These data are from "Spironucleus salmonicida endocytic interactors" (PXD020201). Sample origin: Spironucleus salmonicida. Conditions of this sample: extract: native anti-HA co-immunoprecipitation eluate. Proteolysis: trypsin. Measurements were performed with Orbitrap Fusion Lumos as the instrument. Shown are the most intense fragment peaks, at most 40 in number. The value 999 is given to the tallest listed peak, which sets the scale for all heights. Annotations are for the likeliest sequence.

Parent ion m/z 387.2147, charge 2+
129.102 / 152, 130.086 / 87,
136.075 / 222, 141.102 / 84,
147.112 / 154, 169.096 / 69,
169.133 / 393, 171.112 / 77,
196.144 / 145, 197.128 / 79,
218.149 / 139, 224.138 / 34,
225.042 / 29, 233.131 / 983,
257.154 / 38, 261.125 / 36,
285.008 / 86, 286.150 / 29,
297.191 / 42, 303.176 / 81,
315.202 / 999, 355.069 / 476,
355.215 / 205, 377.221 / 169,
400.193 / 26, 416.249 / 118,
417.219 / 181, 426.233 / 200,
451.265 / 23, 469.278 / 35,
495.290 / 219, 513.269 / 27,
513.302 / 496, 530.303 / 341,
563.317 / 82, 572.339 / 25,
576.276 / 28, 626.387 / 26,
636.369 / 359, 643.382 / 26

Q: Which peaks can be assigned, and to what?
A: {"y1": 147.112, "y2": 218.149, "y3": 315.202, "y4": 416.249, "y5": 513.302, "y5++": 257.154, "y6": 626.387, "b2": 261.125, "y1-H2O": 129.102, "y1-NH3": 130.086, "y3-H2O": 297.191, "y5-H2O": 495.290, "b2-CH4SO": 197.128, "b6-CH4SO": 563.317, "a2": 233.131, "precursor-CH4SO++": 355.215, "int(PA-CO)": 141.102, "int(PA)": 169.096}

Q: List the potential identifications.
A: {"M(ox)LPTPAK": "99%"}

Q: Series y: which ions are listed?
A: y1, y2, y3, y4, y5 and y6.

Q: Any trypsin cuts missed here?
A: The peptide contains none.

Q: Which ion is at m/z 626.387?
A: The peak at m/z 626.387 is y6: the last 6 residues (LPTPAK), charge 1+.